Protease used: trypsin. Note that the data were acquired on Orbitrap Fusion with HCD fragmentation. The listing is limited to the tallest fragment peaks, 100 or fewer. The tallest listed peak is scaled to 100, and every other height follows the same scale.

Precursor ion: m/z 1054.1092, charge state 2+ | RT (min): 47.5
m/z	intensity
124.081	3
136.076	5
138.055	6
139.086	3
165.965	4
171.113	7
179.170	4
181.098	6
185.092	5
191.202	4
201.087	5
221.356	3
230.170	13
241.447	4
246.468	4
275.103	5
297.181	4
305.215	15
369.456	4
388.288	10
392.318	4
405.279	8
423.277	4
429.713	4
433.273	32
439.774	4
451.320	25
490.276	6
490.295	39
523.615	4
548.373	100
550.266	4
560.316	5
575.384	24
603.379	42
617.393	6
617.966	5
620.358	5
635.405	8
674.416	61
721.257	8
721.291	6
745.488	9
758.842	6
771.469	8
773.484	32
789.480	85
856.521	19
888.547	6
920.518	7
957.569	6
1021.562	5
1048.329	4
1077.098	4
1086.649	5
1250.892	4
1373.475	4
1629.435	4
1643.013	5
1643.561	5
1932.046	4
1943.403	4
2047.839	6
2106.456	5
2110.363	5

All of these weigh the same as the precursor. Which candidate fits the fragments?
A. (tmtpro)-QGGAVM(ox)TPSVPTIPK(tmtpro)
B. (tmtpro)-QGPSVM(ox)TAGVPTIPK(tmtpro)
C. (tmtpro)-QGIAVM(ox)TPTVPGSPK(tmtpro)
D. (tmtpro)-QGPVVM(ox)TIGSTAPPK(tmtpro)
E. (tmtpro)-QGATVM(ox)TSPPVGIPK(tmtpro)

It is C, (tmtpro)-QGIAVM(ox)TPTVPGSPK(tmtpro). b and y ions with a match: 4 for A, 4 for B, 13 for C, 4 for D and 4 for E.

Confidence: very high
Labelled peaks:
451.320  y1
548.373  y2
635.405  y3
789.480  y5
888.547  y6
1086.649  y8
433.273  b1
490.295  b2
603.379  b3
674.416  b4
773.484  b5
920.518  b6
1021.562  b7
617.393  y3-H2O
771.469  y5-H2O
856.521  b6-CH4SO
957.569  b7-CH4SO
405.279  a1
575.384  a3
745.488  a5
171.113  internal GI
185.092  internal SP
305.215  tag ion